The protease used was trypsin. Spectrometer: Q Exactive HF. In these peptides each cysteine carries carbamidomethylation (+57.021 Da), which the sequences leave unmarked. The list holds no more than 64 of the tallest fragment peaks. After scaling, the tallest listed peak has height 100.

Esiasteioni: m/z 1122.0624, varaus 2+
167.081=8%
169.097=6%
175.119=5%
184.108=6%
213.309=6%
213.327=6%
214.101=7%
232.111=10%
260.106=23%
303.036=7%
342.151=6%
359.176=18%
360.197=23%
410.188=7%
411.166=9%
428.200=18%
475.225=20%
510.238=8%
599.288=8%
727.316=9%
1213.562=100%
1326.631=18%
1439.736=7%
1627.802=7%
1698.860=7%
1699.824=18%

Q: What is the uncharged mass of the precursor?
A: Evaluating 2 × (m/z − 1.00728) gives 2242.110 Da.

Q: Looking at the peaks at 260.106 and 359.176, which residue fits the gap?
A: Between the peaks lies a gap of 99.070, matching valine (V), for which the residue mass is 99.068.

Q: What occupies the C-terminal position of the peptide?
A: R, that is, arginine.

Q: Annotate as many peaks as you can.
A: 175.119 is y1, 232.111 is a2, 260.106 is b2, 342.151 is b3-NH3, 359.176 is b3, 360.197 is y3, 428.200 is b4-H2O, 475.225 is y4, 599.288 is b6-NH3, 727.316 is y6, 1213.562 is y10, 1326.631 is y11, 1439.736 is y12, 1627.802 is y14, 1698.860 is y15

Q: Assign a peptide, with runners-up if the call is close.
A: QMVSVATSLIPFLEHDDANR
How sure: very high, 99%

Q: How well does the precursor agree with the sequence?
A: Since the calculated m/z is 1122.0599, the error works out to +2.2 ppm.

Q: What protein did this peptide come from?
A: DNA-directed RNA polymerase subunit beta (rpoB, A0A2T7WJE0, Microbacterium testaceum), residues 575 to 594.

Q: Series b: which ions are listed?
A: b2 and b3.